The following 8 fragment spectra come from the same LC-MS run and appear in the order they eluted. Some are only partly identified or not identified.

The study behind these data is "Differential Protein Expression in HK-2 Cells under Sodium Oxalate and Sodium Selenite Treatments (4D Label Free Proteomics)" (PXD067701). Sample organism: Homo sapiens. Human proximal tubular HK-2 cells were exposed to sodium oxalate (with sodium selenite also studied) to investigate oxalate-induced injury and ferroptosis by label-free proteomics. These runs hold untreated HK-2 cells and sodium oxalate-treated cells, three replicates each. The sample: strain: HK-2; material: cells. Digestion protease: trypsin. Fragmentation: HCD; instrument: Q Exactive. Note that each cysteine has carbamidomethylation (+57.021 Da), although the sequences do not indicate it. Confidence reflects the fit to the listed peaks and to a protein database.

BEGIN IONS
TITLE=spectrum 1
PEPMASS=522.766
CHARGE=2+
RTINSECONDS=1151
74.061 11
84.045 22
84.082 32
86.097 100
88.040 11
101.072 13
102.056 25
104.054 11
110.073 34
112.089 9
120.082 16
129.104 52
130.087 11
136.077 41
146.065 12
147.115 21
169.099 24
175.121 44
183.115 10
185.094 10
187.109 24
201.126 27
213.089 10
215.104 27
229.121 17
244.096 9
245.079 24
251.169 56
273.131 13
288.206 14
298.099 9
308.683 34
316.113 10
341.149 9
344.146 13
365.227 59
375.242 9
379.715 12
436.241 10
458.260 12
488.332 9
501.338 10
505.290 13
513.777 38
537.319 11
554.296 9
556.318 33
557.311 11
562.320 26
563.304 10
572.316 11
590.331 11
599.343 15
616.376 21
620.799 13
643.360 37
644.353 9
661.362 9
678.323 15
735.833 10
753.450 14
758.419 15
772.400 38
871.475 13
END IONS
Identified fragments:
147.115 y1 +K
643.360 y6
772.400 y7 +E
871.475 y8 +V
436.241 y8^2+
273.131 b2 +[+42.0106]-MV
129.104 y1-18
130.087 y1-17
187.109 y2-17
146.065 a1
84.045 immonium E-18
84.082 immonium K-17
88.040 immonium D
102.056 immonium E
104.054 immonium M
112.089 immonium R-17
Best match: [+42.0106]-MVEADRPGK [70%]

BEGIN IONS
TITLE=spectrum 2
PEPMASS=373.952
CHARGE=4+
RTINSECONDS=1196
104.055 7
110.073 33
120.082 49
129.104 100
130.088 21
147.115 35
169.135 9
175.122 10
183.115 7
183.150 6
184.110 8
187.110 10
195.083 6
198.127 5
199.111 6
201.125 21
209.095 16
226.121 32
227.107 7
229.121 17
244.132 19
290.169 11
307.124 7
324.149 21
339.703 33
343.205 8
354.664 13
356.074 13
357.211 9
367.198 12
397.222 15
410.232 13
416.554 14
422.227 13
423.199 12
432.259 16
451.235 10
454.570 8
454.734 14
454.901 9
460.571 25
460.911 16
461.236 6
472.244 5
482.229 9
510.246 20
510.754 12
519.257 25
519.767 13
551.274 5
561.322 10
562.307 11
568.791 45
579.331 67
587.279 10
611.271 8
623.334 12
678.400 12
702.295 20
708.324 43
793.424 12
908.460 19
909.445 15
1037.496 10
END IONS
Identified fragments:
175.122 y1 +R
908.460 y8
454.734 y8^2+
1037.496 y9 +E
519.257 y9^2+
568.791 y10^2+ +V
244.132 b2 +KD
510.246 y9-18^2+
226.121 b2-18
227.107 b2-17
120.082 immonium F
Best match: KDLVEGFTDAEIR [90%]
Modified residues: none
Backbone bonds with an ion: 5 of 12
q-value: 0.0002
Taxon: Homo sapiens
Residues whose order the peaks leave open: K1-D2, G6-I12

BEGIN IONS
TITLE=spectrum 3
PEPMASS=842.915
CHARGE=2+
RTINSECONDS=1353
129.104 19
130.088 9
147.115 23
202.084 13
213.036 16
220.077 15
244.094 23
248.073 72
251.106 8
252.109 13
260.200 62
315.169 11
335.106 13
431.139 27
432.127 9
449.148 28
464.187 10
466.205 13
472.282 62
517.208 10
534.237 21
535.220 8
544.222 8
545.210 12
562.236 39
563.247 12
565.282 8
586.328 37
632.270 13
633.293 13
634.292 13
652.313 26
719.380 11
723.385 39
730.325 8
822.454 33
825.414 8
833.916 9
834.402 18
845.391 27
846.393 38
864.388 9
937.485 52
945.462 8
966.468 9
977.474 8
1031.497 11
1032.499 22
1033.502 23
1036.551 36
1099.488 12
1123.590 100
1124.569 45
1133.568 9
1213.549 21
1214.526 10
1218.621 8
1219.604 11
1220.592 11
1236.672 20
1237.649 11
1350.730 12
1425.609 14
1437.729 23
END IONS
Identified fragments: nothing assigned
Best match: no peptide assigned

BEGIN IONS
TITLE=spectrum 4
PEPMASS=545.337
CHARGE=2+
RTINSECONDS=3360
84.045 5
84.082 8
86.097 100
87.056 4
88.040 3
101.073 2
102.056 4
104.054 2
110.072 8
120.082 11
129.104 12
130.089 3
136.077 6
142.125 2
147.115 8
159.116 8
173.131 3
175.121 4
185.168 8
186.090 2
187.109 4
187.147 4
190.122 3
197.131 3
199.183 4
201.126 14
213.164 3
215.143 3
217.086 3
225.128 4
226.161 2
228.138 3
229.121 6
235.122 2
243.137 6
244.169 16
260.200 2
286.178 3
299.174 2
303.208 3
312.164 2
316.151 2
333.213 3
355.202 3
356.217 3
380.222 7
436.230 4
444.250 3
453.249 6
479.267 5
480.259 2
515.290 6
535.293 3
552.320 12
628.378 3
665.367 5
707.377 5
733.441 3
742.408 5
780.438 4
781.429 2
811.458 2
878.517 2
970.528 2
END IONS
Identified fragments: nothing assigned
Best match: no peptide assigned

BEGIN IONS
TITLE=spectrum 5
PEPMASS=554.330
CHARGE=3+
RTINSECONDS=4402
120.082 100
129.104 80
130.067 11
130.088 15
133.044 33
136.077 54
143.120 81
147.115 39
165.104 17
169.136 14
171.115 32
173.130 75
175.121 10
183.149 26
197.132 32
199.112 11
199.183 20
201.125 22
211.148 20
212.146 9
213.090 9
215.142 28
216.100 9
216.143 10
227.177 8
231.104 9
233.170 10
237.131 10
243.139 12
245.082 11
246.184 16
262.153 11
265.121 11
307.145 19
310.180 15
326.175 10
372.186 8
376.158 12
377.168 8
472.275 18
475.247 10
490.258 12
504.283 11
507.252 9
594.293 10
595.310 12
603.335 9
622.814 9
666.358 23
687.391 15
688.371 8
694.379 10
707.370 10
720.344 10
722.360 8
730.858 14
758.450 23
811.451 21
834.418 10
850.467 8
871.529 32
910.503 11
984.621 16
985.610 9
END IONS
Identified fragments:
147.115 y1 +K
246.184 y2 +V
472.275 y4 +PE
758.450 y7 +ASK
871.529 y8 +I
984.621 y9 +I
171.115 b2 +GI
129.104 y1-18
130.088 y1-17
143.120 a2
326.175 internal-PEV
507.252 internal-IETY
136.077 immonium Y
Best match: GIETYLIIASKPEVK [98%]
Modified residues: none
Backbone bonds with an ion: 7 of 14
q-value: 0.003
Taxon: Homo sapiens
Residues whose order the peaks leave open: G1-I2, E3-L6, A9-K11, P12-E13

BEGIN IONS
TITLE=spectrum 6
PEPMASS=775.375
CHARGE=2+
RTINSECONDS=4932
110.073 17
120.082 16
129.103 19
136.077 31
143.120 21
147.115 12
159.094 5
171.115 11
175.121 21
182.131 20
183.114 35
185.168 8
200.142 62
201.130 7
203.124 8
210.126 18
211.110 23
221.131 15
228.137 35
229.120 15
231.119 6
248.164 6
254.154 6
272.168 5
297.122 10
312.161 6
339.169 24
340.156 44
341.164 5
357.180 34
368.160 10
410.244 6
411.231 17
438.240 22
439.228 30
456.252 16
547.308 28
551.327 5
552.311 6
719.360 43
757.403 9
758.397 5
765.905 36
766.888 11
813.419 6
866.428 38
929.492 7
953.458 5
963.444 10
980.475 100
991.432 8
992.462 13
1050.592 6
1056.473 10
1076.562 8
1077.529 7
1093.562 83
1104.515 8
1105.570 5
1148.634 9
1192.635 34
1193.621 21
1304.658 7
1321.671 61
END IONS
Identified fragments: nothing assigned
Best match: no confident match

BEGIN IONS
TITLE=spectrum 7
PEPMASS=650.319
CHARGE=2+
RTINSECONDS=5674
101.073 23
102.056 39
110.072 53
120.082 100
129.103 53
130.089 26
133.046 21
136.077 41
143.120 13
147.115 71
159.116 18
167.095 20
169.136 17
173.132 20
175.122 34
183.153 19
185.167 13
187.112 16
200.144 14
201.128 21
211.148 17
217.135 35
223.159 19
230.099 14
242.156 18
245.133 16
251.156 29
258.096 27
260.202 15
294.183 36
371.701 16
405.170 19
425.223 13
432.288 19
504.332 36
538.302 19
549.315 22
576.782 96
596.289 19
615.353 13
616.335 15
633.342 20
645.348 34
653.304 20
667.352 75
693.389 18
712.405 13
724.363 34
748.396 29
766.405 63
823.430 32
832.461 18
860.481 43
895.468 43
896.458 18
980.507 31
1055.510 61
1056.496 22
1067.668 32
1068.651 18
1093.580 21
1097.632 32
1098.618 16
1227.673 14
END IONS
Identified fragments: nothing assigned
Best match: no confident match

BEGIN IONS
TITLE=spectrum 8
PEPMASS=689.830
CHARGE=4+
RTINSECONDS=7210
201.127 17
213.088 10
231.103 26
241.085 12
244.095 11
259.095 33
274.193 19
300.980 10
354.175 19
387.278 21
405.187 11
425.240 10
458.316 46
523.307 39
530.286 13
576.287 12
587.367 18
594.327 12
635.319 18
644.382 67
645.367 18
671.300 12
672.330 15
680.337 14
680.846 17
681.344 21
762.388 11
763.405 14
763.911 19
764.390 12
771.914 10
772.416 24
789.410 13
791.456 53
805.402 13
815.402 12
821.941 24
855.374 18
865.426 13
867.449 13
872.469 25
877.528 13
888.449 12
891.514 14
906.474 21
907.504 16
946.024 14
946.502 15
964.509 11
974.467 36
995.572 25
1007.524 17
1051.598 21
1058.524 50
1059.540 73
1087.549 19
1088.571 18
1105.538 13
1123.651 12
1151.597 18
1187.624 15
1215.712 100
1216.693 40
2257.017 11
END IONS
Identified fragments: nothing assigned
Best match: unassigned